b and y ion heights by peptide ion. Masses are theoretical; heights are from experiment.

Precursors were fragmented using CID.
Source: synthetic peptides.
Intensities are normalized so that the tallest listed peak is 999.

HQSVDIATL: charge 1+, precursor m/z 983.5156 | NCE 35
353.157/30 <b3>
452.225/110 <b4>
532.298/40 <y5>
567.252/460 <b5>
680.336/809 <b6>
718.398/30 <y7>
751.373/999 <b7>
846.457/100 <y8>
852.421/689 <b8>

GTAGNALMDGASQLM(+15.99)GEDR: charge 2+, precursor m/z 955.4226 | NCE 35
290.146/20 <y2>
401.178/30 <b5>
472.215/40 <b6>
476.210/80 <y4>
511.732/20 <y9²⁺>
540.243/50 <y10²⁺>
585.299/40 <b7>
623.245/140 <y5>
663.277/10 <y12²⁺>
716.340/110 <b8>
719.819/30 <y13²⁺>
736.329/150 <y6>
755.337/20 <y14²⁺>
812.359/30 <y15²⁺>
831.367/330 <b9>
840.869/280 <y16²⁺>
864.388/340 <y7>
876.388/120 <y17²⁺>
888.388/370 <b10>
1022.457/280 <y9>
1046.457/60 <b12>
1079.479/959 <y10>
1194.505/999 <y11>
1325.546/969 <y12>
1438.630/400 <y13>
1509.667/120 <y14>
1623.710/10 <y15>
1735.726/30 <b18>

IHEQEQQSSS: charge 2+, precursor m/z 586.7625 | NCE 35
193.082/191 <y2>
251.150/64 <b2>
280.114/191 <y3>
380.193/85 <b3>
383.180/42 <b6²⁺>
408.173/255 <y4>
447.209/298 <b7²⁺>
490.725/595 <b8²⁺>
508.251/383 <b4>
534.241/999 <b9²⁺>
536.231/234 <y5>
637.294/383 <b5>
665.274/85 <y6>
765.353/595 <b6>
793.332/85 <y7>
893.411/957 <b7>
922.375/64 <y8>
980.443/574 <b8>

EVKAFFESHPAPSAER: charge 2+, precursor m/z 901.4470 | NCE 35
428.250/30 <b4>
559.283/240 <y5>
575.319/40 <b5>
630.321/50 <y6>
687.826/40 <y12²⁺>
714.351/10 <b13²⁺>
722.387/30 <b6>
723.344/120 <y13²⁺>
727.373/999 <y7>
787.392/240 <y14²⁺>
814.391/10 <b15²⁺>
836.926/140 <y15²⁺>
851.430/40 <b7>
864.432/220 <y8>
938.462/30 <b8>
951.464/280 <y9>
1075.521/340 <b9>
1080.507/170 <y10>
1172.573/20 <b10>
1227.575/280 <y11>
1243.611/140 <b11>
1374.644/170 <y12>
1427.695/10 <b13>
1445.681/90 <y13>
1498.733/10 <b14>
1627.775/80 <b15>

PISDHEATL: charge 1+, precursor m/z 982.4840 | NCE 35
413.203/20 <b4>
550.262/180 <b5>
570.288/190 <y5>
679.305/589 <b6>
685.315/50 <y6>
750.342/869 <b7>
772.347/220 <y7>
851.389/999 <b8>
885.431/40 <y8>

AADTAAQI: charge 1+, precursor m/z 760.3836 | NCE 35
258.108/50 <b3>
260.160/30 <y2>
331.198/50 <y3>
359.156/40 <b4>
402.235/50 <y4>
430.193/280 <b5>
501.230/589 <b6>
503.282/50 <y5>
618.309/40 <y6>
629.289/999 <b7>
689.346/50 <y7>

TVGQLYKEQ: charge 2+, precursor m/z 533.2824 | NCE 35
201.123/210 <b2>
258.145/80 <b3>
276.119/30 <y2>
284.142/10 <y4²⁺>
386.203/180 <b4>
395.727/40 <b7²⁺>
404.214/290 <y3>
404.714/90 <y6²⁺>
433.224/140 <y7²⁺>
460.248/80 <b8²⁺>
482.759/160 <y8²⁺>
499.287/290 <b5>
567.277/519 <y4>
662.351/160 <b6>
680.361/420 <y5>
790.446/90 <b7>
808.420/70 <y6>
865.441/999 <y7>
919.488/180 <b8>

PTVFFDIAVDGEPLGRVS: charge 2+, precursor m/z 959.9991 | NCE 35
298.176/20 <b3>
361.219/20 <y3>
418.241/130 <y4>
445.245/50 <b4>
514.772/30 <y10²⁺>
531.325/20 <y5>
592.313/80 <b5>
628.378/999 <y6>
707.340/290 <b6>
757.420/120 <y7>
811.415/10 <y15²⁺>
814.442/659 <y8>
820.424/180 <b7>
857.944/569 <b16²⁺>
860.949/20 <y16²⁺>
891.461/240 <b8>
907.478/579 <b17²⁺>
911.473/40 <y17²⁺>
929.469/689 <y9>
990.529/190 <b9>
1028.537/460 <y10>
1099.574/649 <y11>
1105.556/290 <b10>
1162.578/30 <b11>
1212.658/260 <y12>
1291.620/370 <b12>
1327.685/240 <y13>
1474.754/150 <y14>
1501.757/70 <b14>
1558.779/20 <b15>
1621.822/120 <y15>
1720.891/20 <y16>

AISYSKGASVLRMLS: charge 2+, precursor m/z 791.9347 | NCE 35
272.160/30 <b3>
435.224/20 <b4>
506.276/120 <y4>
522.256/90 <b5>
531.310/70 <y10²⁺>
574.826/90 <y11²⁺>
617.351/180 <b12²⁺>
619.360/160 <y5>
650.351/70 <b6>
656.358/140 <y12²⁺>
682.871/110 <b13²⁺>
699.874/300 <y13²⁺>
707.372/80 <b7>
718.428/110 <y6>
739.413/539 <b14²⁺>
756.416/60 <y14²⁺>
778.409/70 <b8>
805.460/210 <y7>
865.441/30 <b9>
876.497/190 <y8>
933.519/999 <y9>
964.510/40 <b10>
1061.614/230 <y10>
1077.594/40 <b11>
1148.646/200 <y11>
1233.695/20 <b12>
1311.709/30 <y12>
1364.735/20 <b13>
1398.741/80 <y13>

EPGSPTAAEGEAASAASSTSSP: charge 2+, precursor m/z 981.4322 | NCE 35
565.246/187 <y6>
636.284/187 <y7>
640.294/187 <b7>
707.321/125 <y8>
711.331/250 <b8>
794.353/375 <y9>
840.373/375 <b9>
865.390/187 <y10>
897.395/999 <b10>
936.427/312 <y11>
1026.438/437 <b11>
1097.475/312 <b12>
1122.491/250 <y13>
1168.512/999 <b13>
1251.534/125 <y14>
1255.544/375 <b14>
1322.571/125 <y15>
1326.581/687 <b15>
1393.608/62 <y16>
1397.618/937 <b16>
1484.650/312 <b17>
1571.682/125 <b18>
1591.708/125 <y18>
1672.730/125 <b19>
1759.762/187 <b20>

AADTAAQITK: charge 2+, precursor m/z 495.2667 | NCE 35
143.081/50 <b2>
147.113/50 <y1>
248.160/200 <y2>
258.108/200 <b3>
280.674/10 <y5²⁺>
316.192/30 <y6²⁺>
359.156/290 <b4>
361.245/200 <y3>
366.716/40 <y7²⁺>
424.230/250 <y8²⁺>
430.193/679 <b5>
459.748/250 <y9²⁺>
489.303/270 <y4>
501.230/30 <b6>
560.340/999 <y5>
629.289/100 <b7>
631.377/410 <y6>
732.425/340 <y7>
742.373/210 <b8>
843.421/230 <b9>
847.452/689 <y8>

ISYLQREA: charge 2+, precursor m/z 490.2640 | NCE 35
201.123/330 <b2>
219.098/20 <y2>
364.187/170 <b3>
375.199/300 <y3>
381.219/50 <b6²⁺>
390.206/559 <y6²⁺>
433.722/160 <y7²⁺>
445.740/999 <b7²⁺>
477.271/240 <b4>
503.257/679 <y4>
605.329/110 <b5>
616.341/480 <y5>
761.430/130 <b6>
779.405/769 <y6>
866.437/210 <y7>
890.473/20 <b7>

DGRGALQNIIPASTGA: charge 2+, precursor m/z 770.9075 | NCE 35
503.246/639 <y6>
570.299/20 <b6>
616.330/140 <y7>
698.358/30 <b7>
726.384/110 <b15²⁺>
843.457/20 <y9>
925.485/170 <b9>
971.516/10 <y10>
1038.569/999 <b10>